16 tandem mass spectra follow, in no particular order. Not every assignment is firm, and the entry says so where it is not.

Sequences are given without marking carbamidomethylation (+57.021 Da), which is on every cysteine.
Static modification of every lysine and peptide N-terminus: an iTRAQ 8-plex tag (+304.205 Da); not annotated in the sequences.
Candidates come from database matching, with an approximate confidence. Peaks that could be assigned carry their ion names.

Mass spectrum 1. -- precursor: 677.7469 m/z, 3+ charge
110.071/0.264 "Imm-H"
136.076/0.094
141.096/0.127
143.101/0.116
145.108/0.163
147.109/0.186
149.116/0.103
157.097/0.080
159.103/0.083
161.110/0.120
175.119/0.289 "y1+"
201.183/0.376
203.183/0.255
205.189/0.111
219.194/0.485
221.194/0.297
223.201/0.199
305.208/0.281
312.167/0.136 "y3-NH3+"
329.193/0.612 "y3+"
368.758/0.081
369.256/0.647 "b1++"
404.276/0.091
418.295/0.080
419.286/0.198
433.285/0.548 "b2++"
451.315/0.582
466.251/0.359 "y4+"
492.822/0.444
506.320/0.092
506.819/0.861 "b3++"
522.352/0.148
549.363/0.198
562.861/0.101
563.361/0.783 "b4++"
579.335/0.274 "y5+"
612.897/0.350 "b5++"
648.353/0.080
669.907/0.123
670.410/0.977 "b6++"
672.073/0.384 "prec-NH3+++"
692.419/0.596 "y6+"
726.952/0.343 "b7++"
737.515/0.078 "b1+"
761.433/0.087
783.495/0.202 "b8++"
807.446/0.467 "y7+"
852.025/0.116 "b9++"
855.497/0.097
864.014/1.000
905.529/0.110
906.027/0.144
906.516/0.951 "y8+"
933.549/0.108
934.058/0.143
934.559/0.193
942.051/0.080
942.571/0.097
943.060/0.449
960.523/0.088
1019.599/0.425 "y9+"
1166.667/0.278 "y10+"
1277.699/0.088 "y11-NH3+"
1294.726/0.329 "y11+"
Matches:
1. KQFIVDIIHPGR (confident, 99%)

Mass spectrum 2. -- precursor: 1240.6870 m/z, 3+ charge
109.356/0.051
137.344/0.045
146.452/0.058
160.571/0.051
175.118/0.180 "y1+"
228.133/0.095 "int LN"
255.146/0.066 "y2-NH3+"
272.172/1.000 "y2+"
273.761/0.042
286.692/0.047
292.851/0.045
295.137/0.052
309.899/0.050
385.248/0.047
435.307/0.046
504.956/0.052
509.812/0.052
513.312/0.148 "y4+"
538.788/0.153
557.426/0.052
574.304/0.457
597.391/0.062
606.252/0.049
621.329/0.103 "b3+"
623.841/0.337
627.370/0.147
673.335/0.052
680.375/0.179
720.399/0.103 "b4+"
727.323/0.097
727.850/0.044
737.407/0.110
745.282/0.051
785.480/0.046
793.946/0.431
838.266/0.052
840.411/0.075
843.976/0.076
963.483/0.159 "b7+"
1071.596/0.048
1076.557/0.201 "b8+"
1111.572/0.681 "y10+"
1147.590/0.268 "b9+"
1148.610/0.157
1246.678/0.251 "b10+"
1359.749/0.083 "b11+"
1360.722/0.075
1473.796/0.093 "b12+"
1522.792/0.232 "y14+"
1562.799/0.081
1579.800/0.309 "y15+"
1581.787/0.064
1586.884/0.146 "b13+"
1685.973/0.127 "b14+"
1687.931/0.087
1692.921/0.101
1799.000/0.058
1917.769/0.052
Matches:
1. GCVVGADIAVLNLVITQIGPNTVPGLTDDQIPR (confident, 99%)

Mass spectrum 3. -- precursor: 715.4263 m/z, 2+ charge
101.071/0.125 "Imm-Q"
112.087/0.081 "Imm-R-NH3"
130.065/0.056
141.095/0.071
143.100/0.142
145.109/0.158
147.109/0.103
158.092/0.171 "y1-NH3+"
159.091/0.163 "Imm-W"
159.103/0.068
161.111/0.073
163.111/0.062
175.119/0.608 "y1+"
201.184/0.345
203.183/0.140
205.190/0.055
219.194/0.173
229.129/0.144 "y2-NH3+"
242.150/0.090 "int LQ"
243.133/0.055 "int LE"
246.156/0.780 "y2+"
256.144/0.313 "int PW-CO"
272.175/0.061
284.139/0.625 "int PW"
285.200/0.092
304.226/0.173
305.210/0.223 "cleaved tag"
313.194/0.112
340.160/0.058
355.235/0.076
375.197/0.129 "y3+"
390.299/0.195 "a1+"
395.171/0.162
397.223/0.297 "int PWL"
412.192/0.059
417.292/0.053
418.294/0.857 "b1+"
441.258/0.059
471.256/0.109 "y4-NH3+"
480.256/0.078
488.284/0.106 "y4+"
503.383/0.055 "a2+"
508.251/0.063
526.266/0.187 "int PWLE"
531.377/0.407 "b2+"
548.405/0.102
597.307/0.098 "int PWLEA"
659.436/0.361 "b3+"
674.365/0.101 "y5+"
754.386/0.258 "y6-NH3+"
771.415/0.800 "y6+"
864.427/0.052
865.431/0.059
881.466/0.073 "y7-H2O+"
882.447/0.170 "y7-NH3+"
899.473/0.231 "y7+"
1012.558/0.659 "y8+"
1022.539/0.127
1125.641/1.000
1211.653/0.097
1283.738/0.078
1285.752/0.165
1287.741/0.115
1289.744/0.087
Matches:
1. LLQPWLEAR (confident, 99%)

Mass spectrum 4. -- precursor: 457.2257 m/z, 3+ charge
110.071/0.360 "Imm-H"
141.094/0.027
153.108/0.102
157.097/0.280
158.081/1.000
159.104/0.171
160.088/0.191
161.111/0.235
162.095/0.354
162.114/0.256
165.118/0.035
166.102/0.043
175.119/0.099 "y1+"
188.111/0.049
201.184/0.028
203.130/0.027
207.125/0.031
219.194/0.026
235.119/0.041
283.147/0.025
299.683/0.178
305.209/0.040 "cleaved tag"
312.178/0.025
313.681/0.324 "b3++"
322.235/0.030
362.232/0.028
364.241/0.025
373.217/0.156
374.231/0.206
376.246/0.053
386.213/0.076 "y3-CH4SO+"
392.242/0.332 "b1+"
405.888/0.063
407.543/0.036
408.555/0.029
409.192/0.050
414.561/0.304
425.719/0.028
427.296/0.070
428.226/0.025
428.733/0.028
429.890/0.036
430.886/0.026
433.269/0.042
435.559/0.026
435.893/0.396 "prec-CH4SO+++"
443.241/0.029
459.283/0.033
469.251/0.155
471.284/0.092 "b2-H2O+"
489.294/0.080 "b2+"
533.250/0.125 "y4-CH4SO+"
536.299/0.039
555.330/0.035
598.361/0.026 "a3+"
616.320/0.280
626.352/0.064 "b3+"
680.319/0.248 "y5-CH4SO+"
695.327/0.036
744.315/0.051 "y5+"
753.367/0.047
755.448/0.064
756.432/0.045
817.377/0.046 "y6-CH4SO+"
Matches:
1. SPHFM[+15.9949]M[+15.9949]QR (probable, 95%)

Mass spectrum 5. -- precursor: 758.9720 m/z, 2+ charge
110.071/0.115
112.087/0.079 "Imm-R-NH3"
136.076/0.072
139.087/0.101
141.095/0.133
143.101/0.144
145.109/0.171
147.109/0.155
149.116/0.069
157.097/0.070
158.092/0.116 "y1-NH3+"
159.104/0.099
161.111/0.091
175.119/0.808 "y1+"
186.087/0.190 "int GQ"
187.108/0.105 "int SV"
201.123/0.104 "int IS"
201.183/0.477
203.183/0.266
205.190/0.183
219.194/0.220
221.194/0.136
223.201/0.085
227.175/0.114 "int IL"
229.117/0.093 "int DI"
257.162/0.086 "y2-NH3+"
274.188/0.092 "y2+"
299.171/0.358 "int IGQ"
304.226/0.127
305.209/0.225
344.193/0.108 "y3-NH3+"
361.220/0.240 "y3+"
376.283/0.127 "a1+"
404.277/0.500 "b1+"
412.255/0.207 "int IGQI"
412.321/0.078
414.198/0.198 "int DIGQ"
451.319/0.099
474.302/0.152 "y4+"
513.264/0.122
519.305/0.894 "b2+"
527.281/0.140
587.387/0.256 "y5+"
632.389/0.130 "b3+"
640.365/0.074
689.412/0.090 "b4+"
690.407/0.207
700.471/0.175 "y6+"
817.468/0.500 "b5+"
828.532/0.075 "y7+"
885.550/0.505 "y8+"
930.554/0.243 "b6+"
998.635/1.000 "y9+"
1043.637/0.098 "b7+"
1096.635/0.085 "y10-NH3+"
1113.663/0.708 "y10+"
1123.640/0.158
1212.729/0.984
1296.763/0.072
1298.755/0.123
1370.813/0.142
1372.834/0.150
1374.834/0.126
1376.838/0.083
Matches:
1. VDIGQILISVR (confident, 99%)

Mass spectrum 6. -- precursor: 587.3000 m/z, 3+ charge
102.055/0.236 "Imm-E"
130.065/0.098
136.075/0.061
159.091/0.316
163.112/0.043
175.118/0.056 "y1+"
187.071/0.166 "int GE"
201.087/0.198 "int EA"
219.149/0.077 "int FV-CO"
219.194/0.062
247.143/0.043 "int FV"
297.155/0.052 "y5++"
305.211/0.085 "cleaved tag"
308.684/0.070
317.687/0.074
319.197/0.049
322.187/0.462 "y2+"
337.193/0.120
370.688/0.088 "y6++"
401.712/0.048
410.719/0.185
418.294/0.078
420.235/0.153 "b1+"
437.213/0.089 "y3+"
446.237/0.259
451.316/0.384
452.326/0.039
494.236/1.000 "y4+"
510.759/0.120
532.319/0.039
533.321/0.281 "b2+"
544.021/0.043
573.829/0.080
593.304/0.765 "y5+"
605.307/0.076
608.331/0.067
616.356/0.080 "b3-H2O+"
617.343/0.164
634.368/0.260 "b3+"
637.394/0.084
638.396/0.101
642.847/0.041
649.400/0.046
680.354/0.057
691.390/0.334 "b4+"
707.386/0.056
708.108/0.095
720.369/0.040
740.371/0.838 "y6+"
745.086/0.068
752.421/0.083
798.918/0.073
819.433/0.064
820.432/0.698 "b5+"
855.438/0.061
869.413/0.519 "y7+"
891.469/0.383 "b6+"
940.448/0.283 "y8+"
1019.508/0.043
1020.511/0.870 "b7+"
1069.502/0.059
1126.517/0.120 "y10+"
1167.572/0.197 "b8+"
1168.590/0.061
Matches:
1. DLTGEAEFVGDFR (confident, 99%)

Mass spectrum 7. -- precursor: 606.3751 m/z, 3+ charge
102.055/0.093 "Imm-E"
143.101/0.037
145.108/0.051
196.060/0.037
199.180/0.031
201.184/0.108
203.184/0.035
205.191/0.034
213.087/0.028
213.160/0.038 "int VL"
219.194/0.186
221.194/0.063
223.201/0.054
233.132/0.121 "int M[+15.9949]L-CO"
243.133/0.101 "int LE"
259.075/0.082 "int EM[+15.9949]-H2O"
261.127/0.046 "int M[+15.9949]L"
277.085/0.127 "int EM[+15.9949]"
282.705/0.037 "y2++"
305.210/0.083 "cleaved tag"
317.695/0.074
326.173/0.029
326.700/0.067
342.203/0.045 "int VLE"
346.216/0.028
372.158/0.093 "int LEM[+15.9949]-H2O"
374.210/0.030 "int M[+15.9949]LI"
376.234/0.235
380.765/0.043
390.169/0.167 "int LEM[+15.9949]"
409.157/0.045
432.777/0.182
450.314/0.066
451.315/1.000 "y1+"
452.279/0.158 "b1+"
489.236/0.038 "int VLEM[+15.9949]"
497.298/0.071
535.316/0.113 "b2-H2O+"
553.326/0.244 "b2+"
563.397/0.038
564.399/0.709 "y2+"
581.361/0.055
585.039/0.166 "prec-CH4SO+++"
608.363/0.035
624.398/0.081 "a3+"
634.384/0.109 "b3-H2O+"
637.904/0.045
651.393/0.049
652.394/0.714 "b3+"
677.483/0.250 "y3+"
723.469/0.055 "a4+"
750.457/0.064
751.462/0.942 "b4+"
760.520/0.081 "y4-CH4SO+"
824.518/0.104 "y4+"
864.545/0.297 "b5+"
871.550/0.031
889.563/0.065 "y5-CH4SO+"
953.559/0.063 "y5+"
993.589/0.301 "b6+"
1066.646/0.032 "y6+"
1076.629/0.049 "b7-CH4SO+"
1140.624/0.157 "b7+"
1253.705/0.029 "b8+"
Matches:
1. FTVVLEM[+15.9949]LIK (confident, 99%)

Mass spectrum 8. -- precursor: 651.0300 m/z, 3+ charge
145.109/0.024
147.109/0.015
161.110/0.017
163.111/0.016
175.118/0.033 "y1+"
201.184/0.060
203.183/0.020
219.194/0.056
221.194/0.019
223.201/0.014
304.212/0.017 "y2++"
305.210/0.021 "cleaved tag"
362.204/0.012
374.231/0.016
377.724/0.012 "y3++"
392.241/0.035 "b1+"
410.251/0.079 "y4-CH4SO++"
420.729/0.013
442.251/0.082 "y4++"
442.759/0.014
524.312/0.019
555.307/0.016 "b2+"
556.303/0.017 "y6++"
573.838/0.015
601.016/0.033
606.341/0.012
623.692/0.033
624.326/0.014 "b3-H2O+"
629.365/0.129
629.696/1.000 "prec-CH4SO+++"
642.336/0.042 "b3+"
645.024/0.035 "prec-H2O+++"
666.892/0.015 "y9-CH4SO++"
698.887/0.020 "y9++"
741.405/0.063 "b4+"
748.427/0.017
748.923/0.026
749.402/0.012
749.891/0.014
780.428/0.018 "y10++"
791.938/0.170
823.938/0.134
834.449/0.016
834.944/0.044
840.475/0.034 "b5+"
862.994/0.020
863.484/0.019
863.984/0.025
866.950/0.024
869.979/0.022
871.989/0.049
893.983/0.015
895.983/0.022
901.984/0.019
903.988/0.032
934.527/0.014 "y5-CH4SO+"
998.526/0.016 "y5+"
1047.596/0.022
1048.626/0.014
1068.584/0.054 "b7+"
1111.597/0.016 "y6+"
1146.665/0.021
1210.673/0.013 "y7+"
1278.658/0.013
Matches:
1. SYSVVLDEM[+15.9949]KR (confident, 99%)

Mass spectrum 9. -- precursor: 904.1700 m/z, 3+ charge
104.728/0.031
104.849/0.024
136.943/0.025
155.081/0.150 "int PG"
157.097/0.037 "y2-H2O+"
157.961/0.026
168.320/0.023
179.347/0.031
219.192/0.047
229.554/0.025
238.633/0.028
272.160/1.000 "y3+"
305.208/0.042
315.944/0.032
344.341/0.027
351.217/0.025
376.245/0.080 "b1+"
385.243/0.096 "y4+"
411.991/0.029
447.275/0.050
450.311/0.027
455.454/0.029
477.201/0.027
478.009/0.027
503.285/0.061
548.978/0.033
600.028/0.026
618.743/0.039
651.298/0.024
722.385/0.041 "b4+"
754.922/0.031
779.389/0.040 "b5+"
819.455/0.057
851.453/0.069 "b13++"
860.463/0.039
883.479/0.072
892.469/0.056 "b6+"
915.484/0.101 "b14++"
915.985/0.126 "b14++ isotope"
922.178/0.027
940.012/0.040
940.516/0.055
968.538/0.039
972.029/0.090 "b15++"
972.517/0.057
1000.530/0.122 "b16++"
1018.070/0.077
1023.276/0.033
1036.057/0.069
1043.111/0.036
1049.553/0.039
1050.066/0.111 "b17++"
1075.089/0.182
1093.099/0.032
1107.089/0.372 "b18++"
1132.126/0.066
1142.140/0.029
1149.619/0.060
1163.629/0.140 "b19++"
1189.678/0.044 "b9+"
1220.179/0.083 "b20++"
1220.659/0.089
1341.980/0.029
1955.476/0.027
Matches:
1. AAQM[+15.9949]GILALM[+15.9949]VHEQLGVNILPGV (confident, 99%)

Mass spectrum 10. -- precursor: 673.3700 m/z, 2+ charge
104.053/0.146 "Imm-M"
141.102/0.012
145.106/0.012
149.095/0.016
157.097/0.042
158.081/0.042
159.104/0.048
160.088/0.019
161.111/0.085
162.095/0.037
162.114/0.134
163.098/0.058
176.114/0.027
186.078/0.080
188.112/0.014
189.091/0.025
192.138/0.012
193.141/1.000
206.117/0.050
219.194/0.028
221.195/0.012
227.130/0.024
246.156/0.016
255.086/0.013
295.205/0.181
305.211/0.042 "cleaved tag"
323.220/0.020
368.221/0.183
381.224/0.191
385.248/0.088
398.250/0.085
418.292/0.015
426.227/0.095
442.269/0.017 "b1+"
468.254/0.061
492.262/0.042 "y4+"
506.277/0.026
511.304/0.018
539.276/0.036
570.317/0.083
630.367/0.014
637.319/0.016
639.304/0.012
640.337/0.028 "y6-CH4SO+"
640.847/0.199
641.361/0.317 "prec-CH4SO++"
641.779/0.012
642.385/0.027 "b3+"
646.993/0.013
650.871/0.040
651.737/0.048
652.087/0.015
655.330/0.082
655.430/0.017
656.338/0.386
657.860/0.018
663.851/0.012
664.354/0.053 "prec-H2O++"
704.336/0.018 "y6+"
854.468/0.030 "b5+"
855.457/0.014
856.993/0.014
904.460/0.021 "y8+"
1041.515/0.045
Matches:
1. HSLPDGLM[+15.9949]R (likely, 80%)

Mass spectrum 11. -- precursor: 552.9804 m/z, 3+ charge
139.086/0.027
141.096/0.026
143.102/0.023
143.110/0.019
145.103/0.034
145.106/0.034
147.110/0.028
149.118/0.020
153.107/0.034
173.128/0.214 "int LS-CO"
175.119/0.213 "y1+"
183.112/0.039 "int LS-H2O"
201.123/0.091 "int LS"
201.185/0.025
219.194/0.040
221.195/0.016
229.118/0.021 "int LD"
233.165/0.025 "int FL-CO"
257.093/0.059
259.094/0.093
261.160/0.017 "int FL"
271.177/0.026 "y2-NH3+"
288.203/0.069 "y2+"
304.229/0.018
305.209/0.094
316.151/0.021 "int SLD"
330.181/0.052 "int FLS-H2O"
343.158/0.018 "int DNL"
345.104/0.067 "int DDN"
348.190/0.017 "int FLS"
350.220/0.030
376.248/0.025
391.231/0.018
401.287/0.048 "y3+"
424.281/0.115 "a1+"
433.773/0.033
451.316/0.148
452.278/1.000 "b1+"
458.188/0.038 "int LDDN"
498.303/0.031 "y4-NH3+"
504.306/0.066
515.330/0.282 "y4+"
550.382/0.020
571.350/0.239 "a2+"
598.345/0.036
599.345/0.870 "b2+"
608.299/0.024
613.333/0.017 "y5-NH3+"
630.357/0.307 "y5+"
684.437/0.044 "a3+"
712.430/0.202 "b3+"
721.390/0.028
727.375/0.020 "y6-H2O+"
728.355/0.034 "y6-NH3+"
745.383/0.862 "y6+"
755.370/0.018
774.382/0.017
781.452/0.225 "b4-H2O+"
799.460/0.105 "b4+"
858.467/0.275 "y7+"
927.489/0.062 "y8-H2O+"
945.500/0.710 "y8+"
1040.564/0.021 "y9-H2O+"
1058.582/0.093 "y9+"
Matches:
1. FFLSLDDNLLR (confident, 99%)

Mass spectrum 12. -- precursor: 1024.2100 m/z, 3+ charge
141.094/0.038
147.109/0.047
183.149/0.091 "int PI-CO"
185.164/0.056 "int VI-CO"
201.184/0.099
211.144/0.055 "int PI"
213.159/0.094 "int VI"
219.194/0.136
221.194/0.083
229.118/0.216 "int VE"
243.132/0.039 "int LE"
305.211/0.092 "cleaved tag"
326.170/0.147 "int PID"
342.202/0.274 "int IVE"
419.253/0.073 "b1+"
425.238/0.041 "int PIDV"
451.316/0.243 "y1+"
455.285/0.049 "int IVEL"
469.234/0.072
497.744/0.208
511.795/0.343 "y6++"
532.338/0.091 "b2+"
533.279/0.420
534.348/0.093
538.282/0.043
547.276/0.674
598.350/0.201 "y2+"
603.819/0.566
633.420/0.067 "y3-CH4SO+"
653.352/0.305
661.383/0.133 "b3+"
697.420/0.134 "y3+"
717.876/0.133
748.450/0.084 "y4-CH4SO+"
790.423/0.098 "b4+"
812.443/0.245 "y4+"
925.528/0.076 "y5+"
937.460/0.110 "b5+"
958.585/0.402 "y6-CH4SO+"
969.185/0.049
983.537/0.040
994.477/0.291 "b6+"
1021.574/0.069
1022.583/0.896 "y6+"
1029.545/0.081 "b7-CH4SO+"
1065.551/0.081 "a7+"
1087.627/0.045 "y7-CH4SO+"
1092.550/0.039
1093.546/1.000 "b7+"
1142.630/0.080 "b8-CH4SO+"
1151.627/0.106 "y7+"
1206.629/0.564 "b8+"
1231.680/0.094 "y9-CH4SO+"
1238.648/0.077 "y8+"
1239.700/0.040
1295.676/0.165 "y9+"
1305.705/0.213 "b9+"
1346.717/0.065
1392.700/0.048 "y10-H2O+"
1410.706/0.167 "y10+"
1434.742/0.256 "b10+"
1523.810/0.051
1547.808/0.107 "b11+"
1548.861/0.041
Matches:
1. NLEEM[+15.9949]GVIVELLDGSEPIDVM[+15.9949]K (confident, 99%)

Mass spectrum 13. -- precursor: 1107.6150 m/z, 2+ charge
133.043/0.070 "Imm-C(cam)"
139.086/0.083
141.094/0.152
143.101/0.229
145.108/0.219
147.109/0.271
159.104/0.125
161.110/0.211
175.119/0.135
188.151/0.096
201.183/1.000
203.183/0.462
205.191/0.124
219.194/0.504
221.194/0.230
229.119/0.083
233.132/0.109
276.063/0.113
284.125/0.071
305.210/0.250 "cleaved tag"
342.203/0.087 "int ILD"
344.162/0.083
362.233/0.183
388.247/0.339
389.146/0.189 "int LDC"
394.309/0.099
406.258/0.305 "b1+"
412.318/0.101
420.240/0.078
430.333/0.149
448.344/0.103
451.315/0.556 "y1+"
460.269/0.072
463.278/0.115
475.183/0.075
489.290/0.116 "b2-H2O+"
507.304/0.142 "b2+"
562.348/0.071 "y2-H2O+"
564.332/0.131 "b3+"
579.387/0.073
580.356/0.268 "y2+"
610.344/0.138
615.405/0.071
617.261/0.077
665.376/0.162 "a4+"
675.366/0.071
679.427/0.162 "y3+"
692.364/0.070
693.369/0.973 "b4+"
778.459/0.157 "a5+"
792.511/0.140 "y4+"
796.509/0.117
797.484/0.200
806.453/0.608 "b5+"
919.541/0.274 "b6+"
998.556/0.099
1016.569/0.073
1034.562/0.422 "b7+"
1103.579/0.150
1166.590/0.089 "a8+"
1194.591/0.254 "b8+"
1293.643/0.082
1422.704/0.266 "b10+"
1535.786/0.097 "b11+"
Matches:
1. TTGEILDCVELVEK (confident, 99%)

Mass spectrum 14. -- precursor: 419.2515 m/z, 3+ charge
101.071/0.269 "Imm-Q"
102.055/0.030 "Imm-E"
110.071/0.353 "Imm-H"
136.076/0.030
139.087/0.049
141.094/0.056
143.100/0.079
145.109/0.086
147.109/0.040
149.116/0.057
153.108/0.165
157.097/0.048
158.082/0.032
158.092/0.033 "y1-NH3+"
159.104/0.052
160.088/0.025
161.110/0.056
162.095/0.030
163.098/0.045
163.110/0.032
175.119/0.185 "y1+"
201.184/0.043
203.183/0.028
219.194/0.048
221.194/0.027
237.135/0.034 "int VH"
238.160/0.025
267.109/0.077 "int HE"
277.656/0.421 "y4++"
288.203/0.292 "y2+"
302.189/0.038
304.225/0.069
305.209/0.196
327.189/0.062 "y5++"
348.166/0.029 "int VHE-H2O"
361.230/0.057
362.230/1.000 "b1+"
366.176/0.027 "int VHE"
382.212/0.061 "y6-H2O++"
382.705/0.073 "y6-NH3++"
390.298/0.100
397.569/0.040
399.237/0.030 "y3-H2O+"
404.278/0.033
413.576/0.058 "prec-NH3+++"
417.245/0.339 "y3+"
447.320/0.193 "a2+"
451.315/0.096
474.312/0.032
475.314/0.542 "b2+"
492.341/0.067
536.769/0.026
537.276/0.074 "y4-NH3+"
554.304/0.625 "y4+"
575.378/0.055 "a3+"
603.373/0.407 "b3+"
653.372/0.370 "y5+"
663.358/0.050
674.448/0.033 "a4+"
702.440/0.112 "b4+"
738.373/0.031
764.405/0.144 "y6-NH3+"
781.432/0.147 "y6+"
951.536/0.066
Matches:
1. GIQVHEIR (confident, 99%)

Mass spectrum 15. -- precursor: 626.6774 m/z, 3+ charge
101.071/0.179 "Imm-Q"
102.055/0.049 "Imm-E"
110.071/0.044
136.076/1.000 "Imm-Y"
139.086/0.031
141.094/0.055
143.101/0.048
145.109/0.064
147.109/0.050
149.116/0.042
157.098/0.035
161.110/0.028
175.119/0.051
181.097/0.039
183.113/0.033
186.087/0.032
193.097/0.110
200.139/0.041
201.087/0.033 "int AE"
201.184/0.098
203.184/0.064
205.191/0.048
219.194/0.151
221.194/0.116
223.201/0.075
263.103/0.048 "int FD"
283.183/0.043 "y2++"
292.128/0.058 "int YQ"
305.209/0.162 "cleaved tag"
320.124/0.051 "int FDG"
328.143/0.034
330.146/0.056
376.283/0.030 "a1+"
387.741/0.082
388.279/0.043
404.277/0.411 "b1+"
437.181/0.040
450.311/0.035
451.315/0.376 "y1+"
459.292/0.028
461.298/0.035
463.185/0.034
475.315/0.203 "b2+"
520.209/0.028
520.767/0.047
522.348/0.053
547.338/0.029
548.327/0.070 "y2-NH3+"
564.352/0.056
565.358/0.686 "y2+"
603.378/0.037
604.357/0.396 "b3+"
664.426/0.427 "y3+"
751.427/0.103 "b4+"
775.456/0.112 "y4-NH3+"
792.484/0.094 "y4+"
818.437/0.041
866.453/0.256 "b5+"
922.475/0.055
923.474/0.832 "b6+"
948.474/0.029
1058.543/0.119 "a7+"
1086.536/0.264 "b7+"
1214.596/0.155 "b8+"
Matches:
1. VAEFDGYQVNK (confident, 99%)

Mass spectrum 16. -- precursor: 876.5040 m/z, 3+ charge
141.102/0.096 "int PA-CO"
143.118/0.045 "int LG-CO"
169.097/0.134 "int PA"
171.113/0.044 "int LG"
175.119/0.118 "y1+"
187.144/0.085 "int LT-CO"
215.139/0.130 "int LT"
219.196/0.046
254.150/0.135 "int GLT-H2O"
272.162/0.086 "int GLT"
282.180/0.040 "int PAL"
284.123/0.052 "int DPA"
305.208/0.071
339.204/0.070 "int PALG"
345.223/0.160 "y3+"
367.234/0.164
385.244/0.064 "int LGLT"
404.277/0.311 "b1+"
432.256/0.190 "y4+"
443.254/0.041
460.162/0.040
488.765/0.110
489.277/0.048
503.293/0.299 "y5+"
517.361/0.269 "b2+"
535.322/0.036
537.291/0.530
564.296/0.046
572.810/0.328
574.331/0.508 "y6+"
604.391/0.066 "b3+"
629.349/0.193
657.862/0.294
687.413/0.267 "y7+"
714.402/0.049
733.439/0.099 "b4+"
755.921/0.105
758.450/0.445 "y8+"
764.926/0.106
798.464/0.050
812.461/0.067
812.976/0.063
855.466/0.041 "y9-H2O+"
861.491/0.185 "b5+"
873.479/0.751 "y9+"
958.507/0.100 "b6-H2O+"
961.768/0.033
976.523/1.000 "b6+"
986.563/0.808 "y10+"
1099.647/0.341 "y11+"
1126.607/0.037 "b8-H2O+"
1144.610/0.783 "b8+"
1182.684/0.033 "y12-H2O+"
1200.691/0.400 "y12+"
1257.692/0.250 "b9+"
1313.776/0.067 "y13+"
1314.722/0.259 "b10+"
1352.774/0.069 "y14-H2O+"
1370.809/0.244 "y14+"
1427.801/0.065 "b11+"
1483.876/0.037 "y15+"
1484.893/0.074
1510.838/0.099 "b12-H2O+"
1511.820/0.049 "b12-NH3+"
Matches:
1. VLSEQDPALGLTILDALAASGLR (confident, 99%)

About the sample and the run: Source organism: Phaeodactylum tricornutum. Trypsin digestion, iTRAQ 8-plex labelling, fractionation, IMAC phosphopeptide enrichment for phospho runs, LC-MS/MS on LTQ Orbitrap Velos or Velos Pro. Proteins were proteolysed with trypsin. What were the spectra measured on? LTQ Orbitrap Velos.